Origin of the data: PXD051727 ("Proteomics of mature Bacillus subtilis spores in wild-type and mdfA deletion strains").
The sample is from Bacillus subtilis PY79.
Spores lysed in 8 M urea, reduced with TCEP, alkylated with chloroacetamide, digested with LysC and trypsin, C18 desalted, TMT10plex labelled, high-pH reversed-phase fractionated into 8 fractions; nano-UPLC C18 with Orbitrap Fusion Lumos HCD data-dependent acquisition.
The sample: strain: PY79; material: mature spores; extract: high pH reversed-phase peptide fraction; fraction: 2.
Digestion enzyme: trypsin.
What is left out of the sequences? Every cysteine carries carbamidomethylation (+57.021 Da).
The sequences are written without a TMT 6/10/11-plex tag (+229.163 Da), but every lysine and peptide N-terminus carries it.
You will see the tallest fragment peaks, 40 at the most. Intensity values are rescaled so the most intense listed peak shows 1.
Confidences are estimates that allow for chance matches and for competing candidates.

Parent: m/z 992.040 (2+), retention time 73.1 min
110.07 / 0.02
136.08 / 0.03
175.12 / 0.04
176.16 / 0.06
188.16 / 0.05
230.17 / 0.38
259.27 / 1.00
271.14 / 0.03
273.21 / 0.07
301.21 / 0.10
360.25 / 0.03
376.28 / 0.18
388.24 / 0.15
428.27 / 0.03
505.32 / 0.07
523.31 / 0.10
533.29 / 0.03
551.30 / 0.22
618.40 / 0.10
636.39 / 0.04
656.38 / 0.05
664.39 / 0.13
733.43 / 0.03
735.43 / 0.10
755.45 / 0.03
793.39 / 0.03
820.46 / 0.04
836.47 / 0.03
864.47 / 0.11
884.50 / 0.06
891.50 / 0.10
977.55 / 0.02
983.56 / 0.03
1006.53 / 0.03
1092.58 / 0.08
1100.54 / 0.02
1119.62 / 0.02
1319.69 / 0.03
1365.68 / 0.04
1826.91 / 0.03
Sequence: ASYIAELDASDIEK, 99%
PTMs: only the fixed ones
Molecular formula: C82[13C]8H145N17[15N]2O30
Calculated monoisotopic mass: 1982.0614 Da
Share of listed intensity explained: 60%
Bonds covered: 13 of 13
Protein match: Glutamine--fructose-6-phosphate aminotransferase [isomerizing] (glmS, P0CI73)
Observed mass: 1982.065 Da
Residues whose order the peaks leave open: none
Peak labels:
mz,ion
136.08,Y immonium
230.17,cleaved tag
273.21,a1
301.21,b1
360.25,a2
376.28,y1
388.24,b2
505.32,y2
523.31,a3
533.29,b3-H2O
551.30,b3
618.40,y3
636.39,a4
664.39,b4
733.43,y4
735.43,b5
820.46,y5
836.47,a6
864.47,b6
891.50,y6
977.55,b7
1006.53,y7
1092.58,b8
1119.62,y8
1319.69,y10
1365.68,b11